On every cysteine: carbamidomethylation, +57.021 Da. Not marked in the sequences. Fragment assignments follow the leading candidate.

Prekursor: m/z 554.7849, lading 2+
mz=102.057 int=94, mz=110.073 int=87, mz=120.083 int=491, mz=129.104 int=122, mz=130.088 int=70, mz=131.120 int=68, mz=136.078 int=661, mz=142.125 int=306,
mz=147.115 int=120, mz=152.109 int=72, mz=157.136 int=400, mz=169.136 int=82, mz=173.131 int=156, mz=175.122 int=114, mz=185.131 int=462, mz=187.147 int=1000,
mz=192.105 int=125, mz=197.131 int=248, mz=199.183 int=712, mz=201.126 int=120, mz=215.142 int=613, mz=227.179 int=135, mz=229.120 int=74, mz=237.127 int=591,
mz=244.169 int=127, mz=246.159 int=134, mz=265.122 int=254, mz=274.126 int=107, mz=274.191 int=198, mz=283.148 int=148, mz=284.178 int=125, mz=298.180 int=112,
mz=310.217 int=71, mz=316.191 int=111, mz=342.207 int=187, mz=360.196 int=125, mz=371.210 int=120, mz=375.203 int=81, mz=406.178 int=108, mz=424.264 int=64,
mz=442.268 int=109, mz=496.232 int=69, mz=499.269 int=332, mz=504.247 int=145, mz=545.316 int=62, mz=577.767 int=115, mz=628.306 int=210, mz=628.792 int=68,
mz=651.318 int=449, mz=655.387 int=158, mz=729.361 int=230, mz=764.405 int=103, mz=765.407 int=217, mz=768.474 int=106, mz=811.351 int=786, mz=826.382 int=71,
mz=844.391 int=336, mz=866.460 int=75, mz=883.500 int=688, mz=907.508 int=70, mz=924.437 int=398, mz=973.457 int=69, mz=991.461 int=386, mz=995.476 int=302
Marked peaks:
175.12,y_1 +R
246.16,y_2 +A
375.20,y_3 +E
504.25,y_4 +E
651.32,y_5 +F
811.35,y_6 +C
406.18,y_6^2+
924.44,y_7 +I
995.48,y_8 +A
185.13,b_2 +IA
157.14,a_2
102.06,immonium E
120.08,immonium F
Candidates:
- IAICFEEAR (likely)
- IALCFEEAR (long shot)
Leucine and isoleucine cannot be told apart here.
Another precursor seems to contribute: LIDIVNPTPK [z=2] - y_1 147.12, b_2 227.18, y_2 244.17, b_3 342.21, y_6 655.39, y_7 768.47, y_8 883.50

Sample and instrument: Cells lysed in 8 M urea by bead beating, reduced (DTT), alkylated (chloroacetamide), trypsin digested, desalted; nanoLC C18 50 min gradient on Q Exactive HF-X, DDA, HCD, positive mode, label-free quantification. Conditions of this sample: material: bacterial cells; medium: meat simulation medium; time: exponential growth phase. Proteins were subjected to digestion with trypsin. Mass spectrometer Q Exactive HF-X, fragmentation HCD.